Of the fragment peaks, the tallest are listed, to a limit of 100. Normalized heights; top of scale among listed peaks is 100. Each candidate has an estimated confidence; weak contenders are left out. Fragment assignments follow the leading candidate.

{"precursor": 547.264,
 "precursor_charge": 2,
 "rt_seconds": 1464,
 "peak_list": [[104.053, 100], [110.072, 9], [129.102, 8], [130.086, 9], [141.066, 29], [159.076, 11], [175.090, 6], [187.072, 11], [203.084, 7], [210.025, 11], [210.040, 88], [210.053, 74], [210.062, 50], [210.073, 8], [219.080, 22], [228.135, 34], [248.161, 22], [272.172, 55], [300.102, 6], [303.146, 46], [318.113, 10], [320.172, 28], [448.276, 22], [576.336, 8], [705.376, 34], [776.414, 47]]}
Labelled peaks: immonium M 104.053 | y1-H2O 129.102 | y1-NH3 130.086 | a2 159.076 | b2 187.072 | y2 248.161 | b3-H2O 300.102 | b3 318.113 | y4 448.276 | y5 576.336 | y6 705.376 | y7 776.414
Interpretation: ADMAEQSLTK
Conf.: 99%
PTMs: none | Monoisotopic mass: 1092.5121 Da | Matched intensity: 38% | Backbone bonds with an ion: 6 of 9 | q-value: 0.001 | Residues the ladder does not order: A1-D2, S7-L8, T9-K10

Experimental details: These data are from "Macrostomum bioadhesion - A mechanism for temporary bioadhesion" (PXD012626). Sample species: Macrostomum lignano. Conditions of this sample: strain: DV1; material: tail tissue; extract: deglycosylated. Peptides were generated by digestion with trypsin. Fragmentation by HCD; spectra measured on Q Exactive.